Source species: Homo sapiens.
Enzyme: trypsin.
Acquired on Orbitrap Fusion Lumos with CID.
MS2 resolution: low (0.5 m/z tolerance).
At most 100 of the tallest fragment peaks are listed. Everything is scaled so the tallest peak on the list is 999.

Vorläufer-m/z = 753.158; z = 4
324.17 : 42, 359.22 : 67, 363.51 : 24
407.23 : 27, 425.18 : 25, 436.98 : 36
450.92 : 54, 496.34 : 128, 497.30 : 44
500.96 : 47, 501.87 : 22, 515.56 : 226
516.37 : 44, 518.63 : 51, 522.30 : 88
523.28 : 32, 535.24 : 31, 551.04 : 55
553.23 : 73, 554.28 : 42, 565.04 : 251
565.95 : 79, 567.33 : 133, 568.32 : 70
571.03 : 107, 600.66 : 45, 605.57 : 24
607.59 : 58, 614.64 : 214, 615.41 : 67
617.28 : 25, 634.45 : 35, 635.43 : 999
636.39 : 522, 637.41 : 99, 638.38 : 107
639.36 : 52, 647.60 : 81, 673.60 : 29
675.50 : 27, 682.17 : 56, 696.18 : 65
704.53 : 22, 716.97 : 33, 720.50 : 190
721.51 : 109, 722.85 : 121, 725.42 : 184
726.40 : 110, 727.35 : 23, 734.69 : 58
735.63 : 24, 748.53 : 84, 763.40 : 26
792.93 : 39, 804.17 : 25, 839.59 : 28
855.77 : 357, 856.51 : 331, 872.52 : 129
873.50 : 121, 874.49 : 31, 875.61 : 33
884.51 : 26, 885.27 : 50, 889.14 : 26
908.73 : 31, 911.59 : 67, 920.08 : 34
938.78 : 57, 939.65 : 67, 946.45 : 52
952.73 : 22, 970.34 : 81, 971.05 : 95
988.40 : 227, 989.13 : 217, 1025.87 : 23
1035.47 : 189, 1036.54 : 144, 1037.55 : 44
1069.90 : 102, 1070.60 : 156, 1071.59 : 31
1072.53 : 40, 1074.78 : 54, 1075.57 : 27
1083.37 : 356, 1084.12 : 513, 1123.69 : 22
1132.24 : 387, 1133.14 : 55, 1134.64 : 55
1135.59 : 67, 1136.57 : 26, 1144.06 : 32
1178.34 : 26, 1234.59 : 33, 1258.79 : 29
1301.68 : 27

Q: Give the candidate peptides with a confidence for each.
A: [+229.1629]-EYLLPPETQPLHEVVYFSAAHALR [99%]

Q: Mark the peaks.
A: b3 (635.43) | b3 iso1 (636.39) | y15^2 (855.77) | y19^2 (1083.37) | b15^2 (988.40) | a4 (720.50) | y9 (1035.47) | y7 (725.42) | y9 iso1 (1036.54) | y5 (567.33) | y8 (872.52) | y4 (496.34) | y7 iso1 (726.40) | y15^3 (571.03) | y6 (638.38) | b16^2 (1069.90) | b2 (522.30) | b4 (748.53) | y17^2 (970.34) | y10 (1134.64) | y6 iso1 (639.36) | y4 iso1 (497.30) | b2 iso1 (523.28) | b13^2 (889.14)

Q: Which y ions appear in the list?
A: y4, y5, y6, y7, y8, y9, y10, y15, y17 and y19.

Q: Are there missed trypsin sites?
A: No missed sites.

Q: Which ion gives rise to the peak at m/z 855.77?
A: It is y15^2 at m/z 855.77: the last 15 residues (PLHEVVYFSAAHALR), charge 2+.